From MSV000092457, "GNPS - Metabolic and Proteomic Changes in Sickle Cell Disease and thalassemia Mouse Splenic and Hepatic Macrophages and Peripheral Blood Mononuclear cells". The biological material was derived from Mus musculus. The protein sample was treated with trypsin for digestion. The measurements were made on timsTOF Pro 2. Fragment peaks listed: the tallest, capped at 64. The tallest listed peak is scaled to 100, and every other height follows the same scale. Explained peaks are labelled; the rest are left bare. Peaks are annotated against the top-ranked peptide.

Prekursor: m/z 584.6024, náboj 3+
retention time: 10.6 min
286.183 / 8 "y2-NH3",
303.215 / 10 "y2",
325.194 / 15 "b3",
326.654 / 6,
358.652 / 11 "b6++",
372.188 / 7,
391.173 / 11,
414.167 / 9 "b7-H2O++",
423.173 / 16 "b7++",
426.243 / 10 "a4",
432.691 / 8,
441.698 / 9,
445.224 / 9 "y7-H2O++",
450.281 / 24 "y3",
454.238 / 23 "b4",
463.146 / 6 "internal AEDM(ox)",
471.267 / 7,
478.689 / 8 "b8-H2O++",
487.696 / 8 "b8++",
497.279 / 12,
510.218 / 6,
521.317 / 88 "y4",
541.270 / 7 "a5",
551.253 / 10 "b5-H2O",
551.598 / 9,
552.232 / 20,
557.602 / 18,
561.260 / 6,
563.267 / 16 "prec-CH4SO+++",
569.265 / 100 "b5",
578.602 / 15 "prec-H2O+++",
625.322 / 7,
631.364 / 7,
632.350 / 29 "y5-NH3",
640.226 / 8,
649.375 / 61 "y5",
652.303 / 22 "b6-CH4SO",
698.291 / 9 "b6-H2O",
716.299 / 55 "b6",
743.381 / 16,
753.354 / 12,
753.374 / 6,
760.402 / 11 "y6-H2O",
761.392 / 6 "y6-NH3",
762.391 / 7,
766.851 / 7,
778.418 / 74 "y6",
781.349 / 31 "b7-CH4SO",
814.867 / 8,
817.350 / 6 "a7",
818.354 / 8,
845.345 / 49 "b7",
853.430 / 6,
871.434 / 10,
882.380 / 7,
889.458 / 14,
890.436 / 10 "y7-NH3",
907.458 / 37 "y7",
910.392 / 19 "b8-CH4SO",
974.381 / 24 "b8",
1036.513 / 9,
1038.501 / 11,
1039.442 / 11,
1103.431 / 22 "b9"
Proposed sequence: RPAEDM(ox)EEEQAFKR
ID confidence: 99%
Calculated mass: 1750.7944 Da
Precursor error: -5.2 ppm
Protein match: Heterogeneous nuclear ribonucleoprotein K (Hnrnpk, P61979)
Protein positions: 22-35
Organism: Mus musculus
Precursor neutral mass: 1750.785 Da
Order not fixed by the main ion series: R1-A3, K13-R14